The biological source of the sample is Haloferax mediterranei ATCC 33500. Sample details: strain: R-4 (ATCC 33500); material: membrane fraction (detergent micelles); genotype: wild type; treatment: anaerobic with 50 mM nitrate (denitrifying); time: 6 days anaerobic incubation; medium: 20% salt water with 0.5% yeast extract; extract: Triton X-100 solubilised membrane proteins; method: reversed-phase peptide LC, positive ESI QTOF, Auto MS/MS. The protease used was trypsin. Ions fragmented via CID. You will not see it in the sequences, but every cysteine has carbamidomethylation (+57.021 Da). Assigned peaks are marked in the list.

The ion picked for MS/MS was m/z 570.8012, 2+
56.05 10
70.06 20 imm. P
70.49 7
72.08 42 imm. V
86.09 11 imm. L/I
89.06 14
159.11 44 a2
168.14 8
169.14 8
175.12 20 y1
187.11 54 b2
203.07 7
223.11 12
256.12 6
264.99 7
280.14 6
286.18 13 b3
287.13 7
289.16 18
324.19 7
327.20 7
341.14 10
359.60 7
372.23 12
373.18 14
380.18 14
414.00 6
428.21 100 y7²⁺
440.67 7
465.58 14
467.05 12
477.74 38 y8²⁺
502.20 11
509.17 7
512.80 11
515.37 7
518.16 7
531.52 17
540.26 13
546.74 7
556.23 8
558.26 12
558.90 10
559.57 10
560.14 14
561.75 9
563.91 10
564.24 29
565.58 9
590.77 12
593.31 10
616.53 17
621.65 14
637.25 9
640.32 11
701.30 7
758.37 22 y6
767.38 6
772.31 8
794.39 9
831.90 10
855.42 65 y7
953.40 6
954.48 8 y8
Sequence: SVVPPLEEDR
Estimated probability: 90%
Precursor error: +4.9 ppm; Share of listed intensity explained: 45%; Species: Haloferax mediterranei; Observed mass: 1139.588 Da; Order taken from the database: S1-V2, P5-D9